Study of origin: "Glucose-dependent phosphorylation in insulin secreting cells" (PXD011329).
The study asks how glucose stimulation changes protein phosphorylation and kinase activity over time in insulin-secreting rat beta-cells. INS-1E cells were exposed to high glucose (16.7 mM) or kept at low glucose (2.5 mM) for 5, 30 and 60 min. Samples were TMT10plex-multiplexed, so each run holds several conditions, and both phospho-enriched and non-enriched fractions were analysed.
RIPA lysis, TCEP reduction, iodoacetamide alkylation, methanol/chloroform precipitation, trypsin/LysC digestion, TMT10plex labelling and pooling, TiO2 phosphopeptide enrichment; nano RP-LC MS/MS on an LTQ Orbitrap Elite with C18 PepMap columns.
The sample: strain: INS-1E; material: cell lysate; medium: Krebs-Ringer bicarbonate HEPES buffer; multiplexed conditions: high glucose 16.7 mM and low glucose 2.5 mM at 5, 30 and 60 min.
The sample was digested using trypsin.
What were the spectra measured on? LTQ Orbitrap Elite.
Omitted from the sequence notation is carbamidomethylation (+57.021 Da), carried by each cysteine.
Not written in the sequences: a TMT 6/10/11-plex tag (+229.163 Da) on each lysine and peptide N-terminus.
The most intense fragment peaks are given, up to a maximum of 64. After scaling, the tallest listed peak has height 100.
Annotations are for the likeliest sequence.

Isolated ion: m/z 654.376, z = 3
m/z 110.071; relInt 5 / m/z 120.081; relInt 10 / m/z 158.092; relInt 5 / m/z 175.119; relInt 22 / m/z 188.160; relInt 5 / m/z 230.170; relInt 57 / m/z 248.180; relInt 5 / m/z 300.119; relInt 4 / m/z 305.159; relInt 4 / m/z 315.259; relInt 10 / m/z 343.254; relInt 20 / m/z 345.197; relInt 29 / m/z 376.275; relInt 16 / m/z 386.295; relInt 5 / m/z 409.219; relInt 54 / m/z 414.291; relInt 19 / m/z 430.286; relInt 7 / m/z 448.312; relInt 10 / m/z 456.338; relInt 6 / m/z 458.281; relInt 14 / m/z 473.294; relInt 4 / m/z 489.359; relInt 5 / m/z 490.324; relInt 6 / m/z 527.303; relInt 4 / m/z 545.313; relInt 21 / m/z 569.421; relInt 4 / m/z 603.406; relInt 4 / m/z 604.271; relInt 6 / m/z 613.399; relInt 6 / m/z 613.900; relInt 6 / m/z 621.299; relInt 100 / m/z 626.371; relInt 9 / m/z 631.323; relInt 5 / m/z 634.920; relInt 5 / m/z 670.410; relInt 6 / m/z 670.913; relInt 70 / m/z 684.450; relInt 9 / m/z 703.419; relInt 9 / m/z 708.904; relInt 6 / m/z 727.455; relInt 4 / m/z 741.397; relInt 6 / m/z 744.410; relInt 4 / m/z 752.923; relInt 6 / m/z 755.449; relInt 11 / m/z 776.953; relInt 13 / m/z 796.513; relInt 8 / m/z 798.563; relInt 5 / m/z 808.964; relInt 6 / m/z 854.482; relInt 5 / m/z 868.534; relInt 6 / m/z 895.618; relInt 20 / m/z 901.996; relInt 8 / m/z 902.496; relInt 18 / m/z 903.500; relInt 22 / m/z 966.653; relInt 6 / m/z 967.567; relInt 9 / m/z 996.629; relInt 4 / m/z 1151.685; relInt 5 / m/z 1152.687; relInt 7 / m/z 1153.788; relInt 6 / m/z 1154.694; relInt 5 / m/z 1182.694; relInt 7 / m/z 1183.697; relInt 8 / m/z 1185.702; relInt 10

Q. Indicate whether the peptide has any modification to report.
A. None to report.

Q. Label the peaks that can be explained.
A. 175.119: y1 +R, 409.219: y3 +SF, 621.299: y5 +PD, 708.904: y10^2, 808.964: y12^2 +IS, 345.197: b1 +D, 458.281: b2 +I, 545.313: b3 +S, 755.449: b5 +PL, 868.534: b6 +L, 613.399: b7^2 +K, 670.913: b8^2 +D, 776.953: b10^2 +PD, 158.092: y1-NH3, 305.159: y2-NH3, 604.271: y5-NH3, 527.303: b3-H2O, 430.286: a2, 727.455: a5, 300.119: int PDS, 473.294: int KD, 796.513: int PLLKD, 120.081: imm(F), 230.170: cleaved tag, 613.900: b7^2 iso1

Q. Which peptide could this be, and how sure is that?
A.
- DISPLLKDPDSFR	99%